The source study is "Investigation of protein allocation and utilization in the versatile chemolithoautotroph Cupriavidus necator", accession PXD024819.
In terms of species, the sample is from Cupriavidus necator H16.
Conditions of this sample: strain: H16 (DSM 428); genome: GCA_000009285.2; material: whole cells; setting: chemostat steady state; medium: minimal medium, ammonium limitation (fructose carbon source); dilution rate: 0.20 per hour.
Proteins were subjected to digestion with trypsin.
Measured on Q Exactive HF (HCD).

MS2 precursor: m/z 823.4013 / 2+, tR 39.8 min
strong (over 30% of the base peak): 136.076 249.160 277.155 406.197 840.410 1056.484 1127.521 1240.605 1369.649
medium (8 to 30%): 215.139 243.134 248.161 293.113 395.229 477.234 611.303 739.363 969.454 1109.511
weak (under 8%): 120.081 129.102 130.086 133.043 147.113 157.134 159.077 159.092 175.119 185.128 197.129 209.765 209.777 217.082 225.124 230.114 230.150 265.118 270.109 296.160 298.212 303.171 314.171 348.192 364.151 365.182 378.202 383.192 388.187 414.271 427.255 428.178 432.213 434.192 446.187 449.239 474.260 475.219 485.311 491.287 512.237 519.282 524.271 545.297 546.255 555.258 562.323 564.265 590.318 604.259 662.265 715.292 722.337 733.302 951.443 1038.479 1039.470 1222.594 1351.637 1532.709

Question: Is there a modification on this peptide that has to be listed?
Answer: Nope.

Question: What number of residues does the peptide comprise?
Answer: The peptide is 14 residues long.

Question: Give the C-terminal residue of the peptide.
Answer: The residue is lysine (K).

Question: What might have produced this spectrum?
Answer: LYEIASETQSEFTK, near certain, 99%

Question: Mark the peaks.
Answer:
mz,ion
1127.521,y10
249.160,a2
406.197,b3
277.155,b2
1056.484,y9
1240.605,y11
136.076,immonium Y
1369.649,y12
840.410,y7
293.113,int YE
969.454,y8
611.303,y5
215.139,int EI-CO
477.234,int YEIA
395.229,y3
1109.511,y10-H2O
739.363,y6
243.134,int EI
248.161,y2
519.282,b4
1351.637,y12-H2O
524.271,y4
1038.479,y9-H2O
147.113,y1
129.102,y1-H2O
378.202,a3
314.171,int EIA
265.118,int YE-CO
491.287,a4
185.128,int IA
130.086,y1-NH3
1222.594,y11-H2O
951.443,y8-H2O
590.318,b5
1532.709,y13
446.187,int SETQ
296.160,int EIA-H2O
120.081,immonium F
722.337,y6-NH3
564.265,y10++
225.124,int EI-H2O
562.323,a5
217.082,int SE
364.151,int SEF
555.258,y10-H2O++
159.077,int AS
388.187,b3-H2O
157.134,int IA-CO
230.114,int TQ
230.150,y2-H2O

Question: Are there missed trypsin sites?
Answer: Zero.

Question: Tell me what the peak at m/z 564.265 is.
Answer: The peak at m/z 564.265 is y10++: the last 10 residues (ASETQSEFTK), charge 2+.

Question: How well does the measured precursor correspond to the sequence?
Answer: Using the theoretical m/z of 823.4014, one obtains an error of -0.1 ppm.